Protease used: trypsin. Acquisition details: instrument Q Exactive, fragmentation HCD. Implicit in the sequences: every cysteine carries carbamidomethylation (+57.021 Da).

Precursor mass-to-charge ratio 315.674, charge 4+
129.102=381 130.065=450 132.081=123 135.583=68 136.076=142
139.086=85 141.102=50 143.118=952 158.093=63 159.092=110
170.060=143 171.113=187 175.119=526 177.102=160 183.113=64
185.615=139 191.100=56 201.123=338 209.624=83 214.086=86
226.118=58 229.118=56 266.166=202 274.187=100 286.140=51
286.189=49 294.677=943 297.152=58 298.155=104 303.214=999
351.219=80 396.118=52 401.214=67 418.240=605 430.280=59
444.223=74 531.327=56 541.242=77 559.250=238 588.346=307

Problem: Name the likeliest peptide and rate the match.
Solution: KWEDIGLDKR
Match probability: 99%
Other candidates: nothing close

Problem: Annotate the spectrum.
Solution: 303.214 is y2, 143.118 is internal IG-CO, 294.677 is y5++, 418.240 is y3, 175.119 is y1, 201.123 is internal DI-CO, 588.346 is y5, 559.250 is b4, 266.166 is y4++, 171.113 is internal IG, 159.092 is W immonium, 298.155 is b2-NH3, 209.624 is y3++, 351.219 is y6++, 541.242 is b4-H2O, 444.223 is b3, 401.214 is y3-NH3, 158.093 is b2++, 229.118 is internal DI, 531.327 is y4, 286.140 is internal DIG, 286.189 is y2-NH3

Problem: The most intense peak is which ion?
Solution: m/z 303.214 is due to y2, that is, the last 2 residues (KR), charge 1+.